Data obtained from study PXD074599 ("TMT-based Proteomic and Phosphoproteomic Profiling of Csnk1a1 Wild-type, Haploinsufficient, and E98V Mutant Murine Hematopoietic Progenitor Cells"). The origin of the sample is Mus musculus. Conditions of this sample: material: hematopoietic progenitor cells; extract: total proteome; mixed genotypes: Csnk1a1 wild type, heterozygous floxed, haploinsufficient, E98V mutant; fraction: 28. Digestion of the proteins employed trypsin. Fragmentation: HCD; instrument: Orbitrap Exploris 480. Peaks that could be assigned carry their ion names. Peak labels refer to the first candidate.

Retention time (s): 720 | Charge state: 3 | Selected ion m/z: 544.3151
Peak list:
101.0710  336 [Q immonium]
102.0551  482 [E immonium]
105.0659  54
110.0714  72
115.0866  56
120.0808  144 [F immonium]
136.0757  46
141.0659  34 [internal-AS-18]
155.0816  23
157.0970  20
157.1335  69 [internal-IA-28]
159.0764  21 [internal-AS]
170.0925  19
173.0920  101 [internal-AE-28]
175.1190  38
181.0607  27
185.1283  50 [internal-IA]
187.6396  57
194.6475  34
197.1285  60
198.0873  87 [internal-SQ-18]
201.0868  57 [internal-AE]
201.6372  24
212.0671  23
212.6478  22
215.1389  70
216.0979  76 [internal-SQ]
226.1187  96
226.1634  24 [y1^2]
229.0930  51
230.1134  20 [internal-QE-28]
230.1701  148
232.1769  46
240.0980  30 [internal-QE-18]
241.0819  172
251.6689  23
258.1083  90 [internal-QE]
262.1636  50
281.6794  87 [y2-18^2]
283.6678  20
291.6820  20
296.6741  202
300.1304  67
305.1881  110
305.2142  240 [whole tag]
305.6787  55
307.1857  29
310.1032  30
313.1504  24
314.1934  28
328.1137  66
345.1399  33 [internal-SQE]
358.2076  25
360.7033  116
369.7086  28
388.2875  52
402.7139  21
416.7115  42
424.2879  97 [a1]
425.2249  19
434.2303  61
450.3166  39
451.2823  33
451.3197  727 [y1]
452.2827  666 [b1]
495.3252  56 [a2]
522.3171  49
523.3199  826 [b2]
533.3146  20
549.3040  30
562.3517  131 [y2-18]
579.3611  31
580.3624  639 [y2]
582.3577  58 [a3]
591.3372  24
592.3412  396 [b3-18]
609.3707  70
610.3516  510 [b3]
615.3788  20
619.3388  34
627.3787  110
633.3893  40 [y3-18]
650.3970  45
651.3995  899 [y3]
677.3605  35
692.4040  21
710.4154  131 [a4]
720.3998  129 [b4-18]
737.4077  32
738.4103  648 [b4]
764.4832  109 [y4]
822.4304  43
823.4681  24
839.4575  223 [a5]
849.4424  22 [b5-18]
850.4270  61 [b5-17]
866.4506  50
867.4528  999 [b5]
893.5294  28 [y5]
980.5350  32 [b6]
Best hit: [TMTpro]-FASQEIAEK[TMTpro]
ID confidence: good, 95%
Other candidates: nothing close
Chemical formula: C61[13C]14H121N13[15N]4O22; Matched intensity: 76%; Cleavages seen: 8 of 8; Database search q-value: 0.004; Stretches of unproven order: none